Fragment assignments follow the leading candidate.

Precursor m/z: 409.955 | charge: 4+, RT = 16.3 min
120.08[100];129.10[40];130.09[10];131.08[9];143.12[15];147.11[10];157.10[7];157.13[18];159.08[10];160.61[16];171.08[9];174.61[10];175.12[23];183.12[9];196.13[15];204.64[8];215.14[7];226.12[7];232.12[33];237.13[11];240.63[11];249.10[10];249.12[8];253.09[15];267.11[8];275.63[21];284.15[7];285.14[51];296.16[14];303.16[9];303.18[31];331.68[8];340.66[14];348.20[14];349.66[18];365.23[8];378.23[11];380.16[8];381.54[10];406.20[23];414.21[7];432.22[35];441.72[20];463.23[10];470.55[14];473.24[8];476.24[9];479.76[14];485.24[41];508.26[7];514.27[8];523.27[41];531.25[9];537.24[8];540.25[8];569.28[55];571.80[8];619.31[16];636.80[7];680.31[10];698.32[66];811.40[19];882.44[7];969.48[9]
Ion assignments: 175.12 is y1 | 303.18 is y2 | 432.22 is y3 | 569.28 is y4 | 285.14 is y4++ | 698.32 is y5 | 349.66 is y5++ | 811.40 is y6 | 406.20 is y6++ | 882.44 is y7 | 441.72 is y7++ | 969.48 is y8 | 485.24 is y8++ | 636.80 is y11++ | 470.55 is y12+++ | 365.23 is b3 | 183.12 is b3++ | 240.63 is b4++ | 284.15 is b5++ | 414.21 is y3-H2O | 680.31 is y5-H2O | 340.66 is y5-H2O++ | 476.24 is y8-H2O++ | 348.20 is b3-NH3 | 174.61 is b3-NH3++ | 463.23 is b4-NH3 | 232.12 is b4-NH3++ | 275.63 is b5-NH3++ | 131.08 is internal SA-CO | 159.08 is internal SA | 237.13 is internal VH | 249.10 is internal EH-H2O | 253.09 is internal HD | 267.11 is internal EH
Putative peptide: KVHDSTSAIEHEQR
Match probability: 0.99
Competing matches: -
Elemental formula: C67H109N23O25; Cleavages seen: 12 of 13; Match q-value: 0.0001; Observed mass: 1635.791 Da; Stretches of unproven order: K1-V2

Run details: The sample under study is from Marchantia polymorpha. The proteins underwent trypsin digestion. Run on Orbitrap Exploris 480, fragmented with HCD.